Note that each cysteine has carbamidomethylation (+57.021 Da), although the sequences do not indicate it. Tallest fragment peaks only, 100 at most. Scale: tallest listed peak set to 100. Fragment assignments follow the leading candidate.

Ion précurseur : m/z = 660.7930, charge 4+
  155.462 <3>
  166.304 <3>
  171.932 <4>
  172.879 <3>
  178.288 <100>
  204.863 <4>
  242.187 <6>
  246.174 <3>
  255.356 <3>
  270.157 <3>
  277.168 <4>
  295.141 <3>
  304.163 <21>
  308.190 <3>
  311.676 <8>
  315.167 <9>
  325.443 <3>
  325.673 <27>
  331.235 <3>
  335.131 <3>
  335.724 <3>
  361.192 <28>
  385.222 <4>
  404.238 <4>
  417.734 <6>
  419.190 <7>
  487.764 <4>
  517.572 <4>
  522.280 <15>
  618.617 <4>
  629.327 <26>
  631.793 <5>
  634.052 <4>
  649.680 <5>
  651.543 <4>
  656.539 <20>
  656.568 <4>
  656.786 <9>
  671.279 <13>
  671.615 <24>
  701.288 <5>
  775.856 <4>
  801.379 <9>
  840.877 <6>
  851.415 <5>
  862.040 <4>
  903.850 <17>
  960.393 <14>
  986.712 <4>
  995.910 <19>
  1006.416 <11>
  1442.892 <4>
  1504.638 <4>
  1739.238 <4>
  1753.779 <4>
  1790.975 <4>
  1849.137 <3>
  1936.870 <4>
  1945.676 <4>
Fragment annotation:
mz,ion
304.163,y2 +ER
419.190,y3 +D
629.327,y5 +PI
315.167,y5^2
801.379,y7 +GD
903.850,y15^2
960.393,y16^2 +I
995.910,y17^2 +A
385.222,b3 +RLN(+0.98)
522.280,b4 +H
325.673,b5^2 +Q
361.192,b6^2 +A
417.734,b7^2 +I
775.856,b13^2
517.572,b13^3
1006.416,b17^2
671.279,b17^3
487.764,b9-H2O^2
656.539,parent-NH3^4
656.786,parent-NH3^4+i
671.615,b17^3+i
Call: RLN(+0.98)HQAISATHCCECGDPIDER (strong, 90%)
PTMs: deamidation on N3 | Precursor error: +5.8 ppm | Intensity explained: 54% | Backbone bonds with an ion: 10 of 21 | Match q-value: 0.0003 | Measured neutral mass: 2639.143 Da

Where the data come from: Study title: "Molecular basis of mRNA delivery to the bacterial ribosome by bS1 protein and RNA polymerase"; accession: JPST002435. The biological material was derived from Escherichia coli. Sample details: fraction: peptide SEC fraction 8. The peptides result from digestion with trypsin. Instrument and fragmentation method: Orbitrap Fusion Lumos, HCD.